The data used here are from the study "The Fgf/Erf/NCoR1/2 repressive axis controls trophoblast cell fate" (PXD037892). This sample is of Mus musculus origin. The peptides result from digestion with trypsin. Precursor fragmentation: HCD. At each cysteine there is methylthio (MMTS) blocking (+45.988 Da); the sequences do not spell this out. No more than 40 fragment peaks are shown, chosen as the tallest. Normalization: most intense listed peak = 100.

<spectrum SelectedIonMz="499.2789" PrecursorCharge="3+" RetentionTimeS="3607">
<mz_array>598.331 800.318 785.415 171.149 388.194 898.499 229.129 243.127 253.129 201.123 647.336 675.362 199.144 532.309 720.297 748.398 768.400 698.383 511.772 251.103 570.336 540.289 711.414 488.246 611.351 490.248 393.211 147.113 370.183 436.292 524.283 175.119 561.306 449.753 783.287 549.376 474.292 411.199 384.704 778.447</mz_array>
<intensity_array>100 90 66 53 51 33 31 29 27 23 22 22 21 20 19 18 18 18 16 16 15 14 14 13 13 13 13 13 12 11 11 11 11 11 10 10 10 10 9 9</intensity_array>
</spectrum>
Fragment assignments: 147.113 (y1), 474.292 (y4), 611.351 (y5), 698.383 (y6), 785.415 (y7), 393.211 (y7^2+), 898.499 (y8), 449.753 (y8^2+), 388.194 (b4), 243.127 (b5^2+), 598.331 (b6), 711.414 (b7), 511.772 (b10^2+), 561.306 (b11^2+), 675.362 (b13^2+), 370.183 (b4-H2O), 570.336 (a6), 201.123 (internal LS), 411.199 (internal SSHV)
Suggested sequence: RSGSPLLSSHVLDK [0.99]
Mods: none
Theoretical neutral mass: 1494.8154 Da
Explained intensity: 52%
Backbone bonds with an ion: 9 of 13